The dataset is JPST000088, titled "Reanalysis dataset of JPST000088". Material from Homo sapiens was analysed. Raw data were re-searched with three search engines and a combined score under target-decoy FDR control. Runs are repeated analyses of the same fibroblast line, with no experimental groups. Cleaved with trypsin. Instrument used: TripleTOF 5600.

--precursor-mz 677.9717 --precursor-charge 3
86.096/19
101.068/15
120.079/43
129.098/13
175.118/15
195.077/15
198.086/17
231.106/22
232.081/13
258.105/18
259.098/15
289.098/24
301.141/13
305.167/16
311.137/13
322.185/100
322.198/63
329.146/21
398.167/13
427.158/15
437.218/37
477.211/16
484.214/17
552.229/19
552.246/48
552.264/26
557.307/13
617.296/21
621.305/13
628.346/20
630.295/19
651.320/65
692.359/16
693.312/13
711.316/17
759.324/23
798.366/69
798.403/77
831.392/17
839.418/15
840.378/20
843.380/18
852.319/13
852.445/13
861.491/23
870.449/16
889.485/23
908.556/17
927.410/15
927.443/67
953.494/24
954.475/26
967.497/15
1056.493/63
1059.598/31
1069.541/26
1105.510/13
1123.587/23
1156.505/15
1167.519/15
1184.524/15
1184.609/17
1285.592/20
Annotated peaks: y1 +R 175.118, y2 +F 322.185, y3 +D 437.218, y4 +D 552.246, y5 +V 651.320, y6 +F 798.366, y7 +E 927.410, y9 +QE 1184.524, y10 +T 1285.592, y14 2+ 843.380, b4-H2O 329.146, immonium F 120.079
Suggested sequence: ASSTPSSETQEEFVDDFR 0.99
Mass error: +11.2 ppm
Cleavages seen: 10 of 17
Taxon: Homo sapiens
Stretches of unproven order: A1-T4, P5-E8, Q10-E11